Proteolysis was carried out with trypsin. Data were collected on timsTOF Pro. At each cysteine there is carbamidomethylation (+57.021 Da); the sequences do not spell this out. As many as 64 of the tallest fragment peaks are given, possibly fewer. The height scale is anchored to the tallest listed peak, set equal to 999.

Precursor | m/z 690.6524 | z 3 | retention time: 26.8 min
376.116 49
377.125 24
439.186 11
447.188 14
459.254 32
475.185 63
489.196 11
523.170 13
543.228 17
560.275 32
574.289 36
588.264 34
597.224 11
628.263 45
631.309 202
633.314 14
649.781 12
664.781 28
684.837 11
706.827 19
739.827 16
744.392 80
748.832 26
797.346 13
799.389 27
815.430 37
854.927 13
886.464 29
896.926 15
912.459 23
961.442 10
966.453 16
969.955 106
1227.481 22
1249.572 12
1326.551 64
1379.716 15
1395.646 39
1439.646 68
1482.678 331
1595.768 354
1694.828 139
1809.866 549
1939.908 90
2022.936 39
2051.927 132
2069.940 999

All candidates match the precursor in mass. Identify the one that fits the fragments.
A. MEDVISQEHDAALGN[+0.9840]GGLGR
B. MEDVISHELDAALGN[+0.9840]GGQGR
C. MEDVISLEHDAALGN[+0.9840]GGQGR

The answer is A. Per candidate, the matched b and y ions number 18 for A, 9 for B and 9 for C.

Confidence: fairly high, 95%
Fragment ions: b3 = 376.116 | a4 = 447.188 | b4 = 475.185 | y6 = 574.289 | b5 = 588.264 | b11 2+ = 628.263 | y7 = 631.309 | b14-H2O 2+ = 739.827 | y8 = 744.392 | b14 2+ = 748.832 | b15-H2O 2+ = 797.346 | y9 = 815.430 | y10 = 886.464 | y18-NH3 2+ = 896.926 | y19-NH3 2+ = 961.442 | y19 2+ = 969.955 | y13-H2O = 1249.572 | b12 = 1326.551 | y14 = 1395.646 | b13 = 1439.646 | y15 = 1482.678 | y16 = 1595.768 | y17 = 1694.828 | y18 = 1809.866 | precursor = 2069.940